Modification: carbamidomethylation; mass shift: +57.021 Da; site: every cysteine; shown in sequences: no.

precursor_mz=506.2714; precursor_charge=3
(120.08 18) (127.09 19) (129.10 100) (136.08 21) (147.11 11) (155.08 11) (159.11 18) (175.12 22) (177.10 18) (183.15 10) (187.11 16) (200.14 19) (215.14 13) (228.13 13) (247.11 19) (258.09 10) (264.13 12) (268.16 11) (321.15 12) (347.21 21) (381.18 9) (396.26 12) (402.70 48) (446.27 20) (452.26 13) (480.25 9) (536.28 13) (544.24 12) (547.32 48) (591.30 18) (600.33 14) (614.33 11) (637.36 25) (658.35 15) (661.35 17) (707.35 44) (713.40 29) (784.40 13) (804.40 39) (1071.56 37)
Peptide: VSMKPGLPCTVATR
Chance of being right: 0.99
Molecular formula: C64H113N19O19S2 | Bond coverage: 8 of 13 | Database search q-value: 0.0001 | From protein: MoaB/Mog domain-containing protein (moc-1, G5EGH2) | Protein positions: 291-304 | Residues the ladder does not order: V1-S2, M3-K4, P5-L7, A12-T13
Labelled peaks:
402.70 → y7^2+
547.32 → y5
707.35 → y6
804.40 → y7
1071.56 → y10
713.40 → b7
175.12 → y1
347.21 → y3
446.27 → y4
127.09 → int PG-CO
159.11 → a2
187.11 → b2
536.28 → y10^2+
396.26 → int KPGL
268.16 → int PGL
155.08 → int PG
258.09 → int PC

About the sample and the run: Species: Caenorhabditis elegans. The sample: material: embryos; treatment: heat stress (26 °C); extract: GFP-Trap immunoprecipitation. Digest: trypsin. Mass spectrometer: Orbitrap Exploris 480. Fragmentation method: HCD.